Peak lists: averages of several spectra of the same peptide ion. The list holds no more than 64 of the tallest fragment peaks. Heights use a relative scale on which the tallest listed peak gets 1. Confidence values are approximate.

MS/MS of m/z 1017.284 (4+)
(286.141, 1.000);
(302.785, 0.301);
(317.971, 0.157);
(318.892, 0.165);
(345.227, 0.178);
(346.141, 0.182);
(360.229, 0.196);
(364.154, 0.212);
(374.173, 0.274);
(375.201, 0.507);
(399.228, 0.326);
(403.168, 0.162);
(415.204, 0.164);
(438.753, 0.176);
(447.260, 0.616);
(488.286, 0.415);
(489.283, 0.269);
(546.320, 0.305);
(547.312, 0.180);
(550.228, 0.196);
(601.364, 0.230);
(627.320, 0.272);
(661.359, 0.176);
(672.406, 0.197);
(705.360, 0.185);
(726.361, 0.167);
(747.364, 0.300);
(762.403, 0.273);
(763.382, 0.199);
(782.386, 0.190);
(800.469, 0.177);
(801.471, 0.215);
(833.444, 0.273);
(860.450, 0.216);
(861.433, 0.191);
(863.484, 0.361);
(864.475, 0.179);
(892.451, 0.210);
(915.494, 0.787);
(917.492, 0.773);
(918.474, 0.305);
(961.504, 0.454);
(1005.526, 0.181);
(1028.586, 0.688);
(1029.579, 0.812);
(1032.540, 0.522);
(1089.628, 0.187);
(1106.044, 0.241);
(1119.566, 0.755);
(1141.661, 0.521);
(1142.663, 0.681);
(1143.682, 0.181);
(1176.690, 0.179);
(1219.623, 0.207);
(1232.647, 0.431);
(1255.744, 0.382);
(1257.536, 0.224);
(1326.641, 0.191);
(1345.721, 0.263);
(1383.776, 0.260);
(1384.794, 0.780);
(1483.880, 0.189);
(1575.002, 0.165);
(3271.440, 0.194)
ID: LRENNPHPTTELN(+0.98)FSSPFELLIAVLLSAQATDVSVNK (0.90)
Modified residues: deamidation on N13 | Molecular formula: C181H289N47O59 | Explained intensity: 27% | Protein: Endonuclease III (nth, P0AB83) | Position in protein: 13-49 | Organism: Escherichia coli | Residues the ladder does not order: L1-E3, P6-H7, P8-L21, I22-V24, V35-K37
Peak annotations:
* 360.23 = y3+
* 374.17 = int PFE
* 399.23 = b3+
* 447.26 = y4+
* 546.32 = y5+
* 627.32 = b5+
* 661.36 = y6+
* 762.40 = y7+
* 833.44 = y8+
* 861.43 = b7+
* 961.50 = y9+
* 1032.54 = y10+
* 1119.57 = y11+
* 1219.62 = b21++
* 1232.65 = y12+
* 1345.72 = y13+

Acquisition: The sample under study is from Escherichia coli. Fragmentation used: HCD.